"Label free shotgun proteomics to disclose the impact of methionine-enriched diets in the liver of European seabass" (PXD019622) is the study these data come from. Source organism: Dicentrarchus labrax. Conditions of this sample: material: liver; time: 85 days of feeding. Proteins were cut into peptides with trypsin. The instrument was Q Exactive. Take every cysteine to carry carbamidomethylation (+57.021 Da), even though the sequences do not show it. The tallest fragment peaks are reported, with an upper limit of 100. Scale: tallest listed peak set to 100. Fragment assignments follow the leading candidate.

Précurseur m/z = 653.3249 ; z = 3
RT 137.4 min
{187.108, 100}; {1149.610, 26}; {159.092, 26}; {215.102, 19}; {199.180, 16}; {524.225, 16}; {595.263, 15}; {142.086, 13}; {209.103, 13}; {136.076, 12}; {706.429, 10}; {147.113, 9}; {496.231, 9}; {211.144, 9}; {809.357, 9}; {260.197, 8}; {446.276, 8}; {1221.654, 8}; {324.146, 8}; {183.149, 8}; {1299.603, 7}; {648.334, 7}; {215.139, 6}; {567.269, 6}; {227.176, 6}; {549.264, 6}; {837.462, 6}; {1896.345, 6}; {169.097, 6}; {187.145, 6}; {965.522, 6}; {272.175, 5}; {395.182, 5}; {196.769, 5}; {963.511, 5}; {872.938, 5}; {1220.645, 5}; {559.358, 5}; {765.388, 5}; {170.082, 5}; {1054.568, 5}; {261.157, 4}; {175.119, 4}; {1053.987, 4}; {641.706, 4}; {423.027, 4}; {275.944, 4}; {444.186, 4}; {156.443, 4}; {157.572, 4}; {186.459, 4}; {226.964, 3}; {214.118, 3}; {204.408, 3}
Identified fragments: 147.113 (y1), 159.092 (immonium W), 169.097 (int. AP), 187.108 (a2), 209.103 (int. HA), 215.102 (b2), 260.197 (y2), 261.157 (int. FL), 324.146 (int. WH), 395.182 (int. WHA), 446.276 (y3), 524.225 (int. AEWH), 559.358 (y4), 706.429 (y5), 809.357 (b7), 837.462 (y6), 965.522 (y8), 1149.610 (y10), 1220.645 (y11)
Candidate: DVAEWHAPSAGMFLWIK 99%
Modified residues: none; Formula: C93H132N22O23S; Calculated monoisotopic mass: 1956.9556 Da; Precursor error: -1.4 ppm; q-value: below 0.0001; From protein: Kynurenine/alpha-aminoadipate aminotransferase, mitochondrial (aadat, A0A8C4F2Q4); Protein positions: 370-386; Protein's organism: Dicentrarchus labrax; Stretches of unproven order: D1-V2, A3-H6, P8-S9, A10-G11